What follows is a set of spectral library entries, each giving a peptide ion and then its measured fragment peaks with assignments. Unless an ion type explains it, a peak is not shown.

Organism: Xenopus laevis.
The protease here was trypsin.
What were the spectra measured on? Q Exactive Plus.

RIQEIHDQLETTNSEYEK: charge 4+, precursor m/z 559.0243
202.082; 0.05 internal NS | 217.083; 0.05 internal SE | 258.144; 0.06 y2-H2O | 389.222; 0.09 b6++ | 439.218; 0.19 y3 | 446.734; 0.25 b7++ | 510.764; 1.00 b8++ | 527.293; 0.11 b4 | 550.255; 0.07 y4-H2O | 567.306; 0.42 b9++
631.825; 0.46 b10++ | 640.378; 0.12 b5 | 655.290; 0.26 y5 | 673.348; 0.21 b11-H2O++ | 769.331; 0.12 y6 | 892.455; 0.08 b7
Probability correct: 0.99